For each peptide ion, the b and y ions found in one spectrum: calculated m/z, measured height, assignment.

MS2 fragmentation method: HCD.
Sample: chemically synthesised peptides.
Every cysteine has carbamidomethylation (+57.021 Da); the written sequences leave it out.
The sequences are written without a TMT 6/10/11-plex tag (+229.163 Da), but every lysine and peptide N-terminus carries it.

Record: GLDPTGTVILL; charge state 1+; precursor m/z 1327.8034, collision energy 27
400.276	50	b2
515.303	999	b3
612.355	20	b4
713.403	80	b5
770.425	40	b6
813.508	100	y8
871.472	140	b7
970.541	320	b8
1083.625	420	b9
1196.709	390	b10

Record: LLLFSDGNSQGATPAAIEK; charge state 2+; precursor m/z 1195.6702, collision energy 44
343.254	999	b1
376.276	360	y1
456.338	969	b2
505.318	220	y2
569.422	500	b3
618.402	110	y3
689.440	120	y4
716.491	180	b4
760.477	40	y5
803.523	70	b5
857.529	240	y6
918.550	180	b6
958.577	40	y7
975.571	60	b7
1029.614	10	y8
1086.636	20	y9
1089.614	60	b8
1176.646	30	b9
1304.705	20	b10
1361.726	30	b11
1432.763	10	b12

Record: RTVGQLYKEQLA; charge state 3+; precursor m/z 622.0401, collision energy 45
193.639	219	b1 2+
203.139	312	y2
244.163	250	b2 2+
322.208	390	b4 2+
386.237	999	b5 2+
442.779	453	b6 2+
487.319	515	b2
524.311	500	b7 2+
643.409	749	b4
702.940	328	b8 2+
767.461	515	b9 2+
771.467	937	b5
817.498	406	y5
884.552	453	b6
1047.615	546	b7

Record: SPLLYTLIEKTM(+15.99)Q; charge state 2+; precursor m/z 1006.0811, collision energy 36
147.076	10	y1
317.202	999	b1
414.255	30	b2
527.339	509	b3
640.423	619	b4
752.417	80	y4
799.457	30	y11 2+
803.486	320	b5
809.005	270	b10 2+
859.529	220	b11 2+
881.460	80	y5
904.534	250	b6
933.047	40	b12 2+
994.544	70	y6
1017.618	210	b7
1107.628	40	y7
1130.702	160	b8
1208.676	60	y8
1259.745	120	b9
1371.739	50	y9
1694.960	30	y12

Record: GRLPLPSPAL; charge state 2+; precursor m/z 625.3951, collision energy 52
132.102	200	y1
203.139	400	y2
287.192	333	b1
300.192	865	y3
383.760	300	b5 2+
387.224	166	y4
432.287	166	b6 2+
443.293	999	b2
475.803	33	b7 2+
484.277	67	y5
524.329	33	b8 2+
556.377	133	b3
653.430	166	b4
766.514	233	b5
950.598	33	b7

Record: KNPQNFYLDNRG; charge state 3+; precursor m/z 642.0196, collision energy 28
232.140	10	y2
294.218	40	b1 2+
346.183	999	y3
351.239	180	b2 2+
399.766	20	b3 2+
461.210	30	y4
463.795	170	b4 2+
520.816	180	b5 2+
574.294	40	y5
587.428	30	b1
594.351	170	b6 2+
612.294	30	y10 2+
675.882	140	b7 2+
701.471	70	b2
732.424	50	b8 2+
737.358	60	y6
789.938	519	b9 2+
846.959	10	b10 2+
998.469	40	y8
1223.580	30	y10

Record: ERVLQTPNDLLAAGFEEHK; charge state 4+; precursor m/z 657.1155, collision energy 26
257.171	880	y2 2+
321.692	368	y3 2+
376.276	776	y1
386.214	184	y4 2+
459.748	250	y5 2+
478.790	237	b6 2+
488.258	381	y6 2+
513.335	697	y2
523.777	315	y7 2+
527.316	329	b7 2+
557.296	197	y13 3+
559.296	92	y8 2+
615.838	145	y9 2+
641.851	946	b9 2+
642.377	999	y3
672.380	381	y10 2+
698.393	946	b10 2+
750.729	368	b18 3+
754.935	539	b11 2+
771.420	355	y4
790.454	618	b12 2+
825.972	539	b13 2+
835.441	145	y13 2+
854.483	697	b14 2+
918.488	79	y5
928.017	131	b15 2+
975.510	145	y6
992.539	263	b16 2+
1057.060	250	b17 2+

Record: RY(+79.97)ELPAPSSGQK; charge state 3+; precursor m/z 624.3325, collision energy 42
193.639	30	b1 2+
252.671	10	y2 2+
315.154	50	b2 2+
376.276	519	y1
379.675	999	b3 2+
386.271	70	b1
416.740	190	y6 2+
436.217	509	b4 2+
484.744	839	b5 2+
504.334	150	y2
520.262	350	b6 2+
561.356	420	y3
568.789	20	b7 2+
629.301	40	b2
648.388	509	y4
735.420	579	y5
758.344	360	b3
832.473	470	y6
871.428	290	b4
903.510	90	y7
968.480	50	b5
1000.562	30	y8
1039.517	180	b6

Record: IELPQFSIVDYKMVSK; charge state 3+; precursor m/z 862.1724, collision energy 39
343.254	320	b1
376.276	180	y1
463.308	250	y2
472.297	999	b2
525.841	80	y5 2+
562.376	140	y3
585.381	689	b3
607.373	849	y6 2+
664.886	100	y7 2+
682.434	30	b4
693.417	200	y4
714.420	70	y8 2+
770.962	30	y9 2+
810.492	140	b5
814.478	70	y10 2+
888.013	70	y11 2+
946.550	60	b12 2+
952.042	20	y12 2+
957.561	50	b6
1000.568	330	y13 2+
1012.071	50	b13 2+
1044.593	50	b7
1050.675	50	y5
1057.110	50	y14 2+
1061.605	30	b14 2+
1105.121	20	b15 2+
1121.631	40	y15 2+
1157.677	30	b8
1213.738	100	y6
1256.745	20	b9
1328.765	60	y7
1371.772	60	b10
1427.833	50	y8
1540.917	10	y9
1627.949	10	y10

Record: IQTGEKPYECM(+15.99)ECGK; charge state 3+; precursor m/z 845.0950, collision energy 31
343.254	666	b1
433.297	333	y2
471.313	333	b2
558.345	999	b6 2+
572.361	166	b3
593.328	500	y3
688.403	333	b8 2+
722.370	333	y4
752.924	833	b9 2+
758.425	500	b5
832.940	333	b10 2+
888.430	333	y10 2+
1029.437	166	y6
1096.015	333	y14 2+
1115.682	333	b6
1418.595	166	y9

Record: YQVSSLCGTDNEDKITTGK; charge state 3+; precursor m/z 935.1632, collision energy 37
376.276	200	y1
393.234	450	b1
433.297	270	y2
521.292	689	b2
534.345	220	y3
553.371	999	y6 2+
610.884	150	y7 2+
620.361	330	b3
635.393	490	y4
675.406	70	y8 2+
707.393	250	b4
732.427	609	y9 2+
748.477	190	y5
789.941	40	y10 2+
794.425	210	b5
840.464	50	y11 2+
868.975	120	y12 2+
907.509	110	b6
948.990	190	y13 2+
1005.533	50	y14 2+
1028.506	110	b14 2+
1049.049	50	y15 2+
1067.539	70	b7
1085.049	80	b15 2+
1092.565	120	y16 2+
1105.734	70	y6
1142.099	50	y17 2+
1206.128	40	y18 2+
1220.761	40	y7
1340.635	140	b10
1698.748	60	b13